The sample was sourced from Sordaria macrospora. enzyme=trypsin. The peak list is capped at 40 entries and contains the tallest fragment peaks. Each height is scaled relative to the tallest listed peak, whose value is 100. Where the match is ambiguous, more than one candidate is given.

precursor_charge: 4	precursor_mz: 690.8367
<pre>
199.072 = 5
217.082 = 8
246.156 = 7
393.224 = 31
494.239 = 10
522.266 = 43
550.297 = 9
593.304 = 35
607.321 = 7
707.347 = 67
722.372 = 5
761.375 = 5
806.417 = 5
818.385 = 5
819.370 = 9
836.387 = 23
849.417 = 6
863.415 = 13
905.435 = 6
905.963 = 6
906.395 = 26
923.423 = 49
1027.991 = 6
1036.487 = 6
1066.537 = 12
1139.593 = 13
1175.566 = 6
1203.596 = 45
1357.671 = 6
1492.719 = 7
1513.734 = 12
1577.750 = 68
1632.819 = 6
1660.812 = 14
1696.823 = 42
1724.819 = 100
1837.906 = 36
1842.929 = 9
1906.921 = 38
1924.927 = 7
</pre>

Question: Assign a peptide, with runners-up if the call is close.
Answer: IAVEHGAQM[+15.9949]IHPGYGFLSENAEFAR - confident

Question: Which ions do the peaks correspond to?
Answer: 1724.819 -> b16 | 1577.750 -> b15 | 707.347 -> y6 | 923.423 -> y8 | 1203.596 -> b11 | 522.266 -> y4 | 1696.823 -> a16 | 1906.921 -> b18-H2O | 1837.906 -> b17 | 593.304 -> y5 | 393.224 -> y3 | 906.395 -> y8-NH3 | 836.387 -> y7 | 1139.593 -> b11-CH4SO | 1066.537 -> b10 | 819.370 -> y7-NH3 | 550.297 -> b5 | 217.082 -> SE internal | 607.321 -> b6 | 1924.927 -> b18 | 246.156 -> y2 | 1357.671 -> b13 | 806.417 -> b8 | 818.385 -> y7-H2O | 199.072 -> SE-H2O internal

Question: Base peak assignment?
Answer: m/z 1724.819 corresponds to b16, i.e. the first 16 residues (IAVEHGAQMIHPGYGF), charge 1+.